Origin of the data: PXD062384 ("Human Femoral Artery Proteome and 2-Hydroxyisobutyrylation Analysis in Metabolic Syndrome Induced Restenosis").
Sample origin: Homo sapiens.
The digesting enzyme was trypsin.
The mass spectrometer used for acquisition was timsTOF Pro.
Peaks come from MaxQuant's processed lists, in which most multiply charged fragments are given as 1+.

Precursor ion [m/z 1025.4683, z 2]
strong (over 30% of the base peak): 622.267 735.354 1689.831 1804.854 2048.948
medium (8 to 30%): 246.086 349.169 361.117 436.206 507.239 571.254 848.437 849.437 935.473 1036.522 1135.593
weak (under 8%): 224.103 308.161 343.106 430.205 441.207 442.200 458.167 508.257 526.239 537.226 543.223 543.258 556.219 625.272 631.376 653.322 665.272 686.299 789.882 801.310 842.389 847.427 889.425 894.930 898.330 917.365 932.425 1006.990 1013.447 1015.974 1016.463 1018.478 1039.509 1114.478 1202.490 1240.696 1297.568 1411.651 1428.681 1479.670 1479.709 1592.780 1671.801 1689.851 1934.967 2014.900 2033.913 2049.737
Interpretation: NMDPLN[Deamidated]DNVTSLLN[Deamidated]ASSDK (strong); NMDPLNDN[Deamidated]VTSLLN[Deamidated]ASSDK (very weak)
The fragments leave the site open.
Mass error: +0.6 ppm | Bond coverage: 14 of 18 | Protein match: Myosin-11 (MYH11, P35749) | Residues: 595-613 | Species: Homo sapiens | Precursor neutral mass: 2048.922 Da | Order not shown by the fragments: N1-M2, N6-D7, S17-K19
Fragment assignments, assuming the first: b2 246.086; b3-H2O 343.106; y3 349.169; b3 361.117; y4 436.206; b4 458.167; y5 507.239; a5 543.258; b5 571.254; y6 622.267; y7 735.354; b7 801.310; y8 848.437; y8 isotope 849.437; b8-NH3 898.330; y9 935.473; prec-H2O^2 1016.463; y10 1036.522; y11 1135.593; b11 1202.490; b12-H2O 1297.568; b13-NH3 1411.651; b13 1428.681; y14 1479.670; y15 1592.780; y16-H2O 1671.801; y16 1689.831; y17 1804.854